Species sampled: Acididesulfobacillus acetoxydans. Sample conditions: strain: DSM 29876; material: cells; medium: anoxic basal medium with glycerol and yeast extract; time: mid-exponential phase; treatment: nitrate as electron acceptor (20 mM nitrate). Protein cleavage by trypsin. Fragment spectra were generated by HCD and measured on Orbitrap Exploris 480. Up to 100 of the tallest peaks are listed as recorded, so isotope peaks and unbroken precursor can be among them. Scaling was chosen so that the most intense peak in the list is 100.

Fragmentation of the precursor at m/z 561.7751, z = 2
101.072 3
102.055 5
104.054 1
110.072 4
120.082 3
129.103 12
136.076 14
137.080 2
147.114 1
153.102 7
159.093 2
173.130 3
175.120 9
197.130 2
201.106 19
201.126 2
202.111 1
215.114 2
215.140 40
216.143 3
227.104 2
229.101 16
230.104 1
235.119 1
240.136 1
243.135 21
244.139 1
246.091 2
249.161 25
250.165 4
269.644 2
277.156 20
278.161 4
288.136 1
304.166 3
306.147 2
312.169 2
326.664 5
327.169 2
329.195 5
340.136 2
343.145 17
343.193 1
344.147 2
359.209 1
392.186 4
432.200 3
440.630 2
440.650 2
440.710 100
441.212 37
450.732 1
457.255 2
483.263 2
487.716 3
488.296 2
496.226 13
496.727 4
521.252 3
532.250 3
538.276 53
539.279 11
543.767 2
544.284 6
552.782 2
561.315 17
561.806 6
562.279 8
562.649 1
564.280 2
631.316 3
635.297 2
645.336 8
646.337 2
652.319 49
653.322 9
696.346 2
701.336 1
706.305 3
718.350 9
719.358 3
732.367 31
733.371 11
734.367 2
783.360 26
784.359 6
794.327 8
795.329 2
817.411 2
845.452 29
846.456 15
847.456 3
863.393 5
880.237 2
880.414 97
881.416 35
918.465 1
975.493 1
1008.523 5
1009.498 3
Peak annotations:
175.120	y1 +R
304.166	y2 +E
538.276	y4 +PH
269.644	y4(2+)
652.319	y5 +N
326.664	y5(2+)
783.360	y6 +M
392.186	y6(2+)
880.414	y7 +P
440.710	y7(2+)
243.135	b2 +LE
521.252	y4-NH3
635.297	y5-NH3
863.393	y7-NH3
432.200	y7-NH3(2+)
496.226	y8-H2O(2+)
215.140	a2
201.106	internal PM-CO
227.104	internal EP
229.101	internal PM
235.119	internal PH
246.091	internal MN
343.145	internal PMN
706.305	internal PMNPHE
102.055	immonium E
104.054	immonium M
110.072	immonium H
202.111	internal PM-CO isotope
216.143	a2 isotope
230.104	internal PM isotope
244.139	b2 isotope
327.169	y5(2+) isotope
344.147	internal PMN isotope
441.212	y7(2+) isotope
496.727	y8-H2O(2+) isotope
539.279	y4 isotope
653.322	y5 isotope
784.359	y6 isotope
881.416	y7 isotope
Proposed sequence: LEPMNPHER (0.99)
Mods: none | Calculated monoisotopic mass: 1121.5288 Da | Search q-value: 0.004 | Protein match: RNA-binding protein KhpB (khpB, A0A8S0W1S5) | Position in protein: 167-175 | Measured neutral mass: 1121.536 Da | Cleavage: one end was not made by the enzyme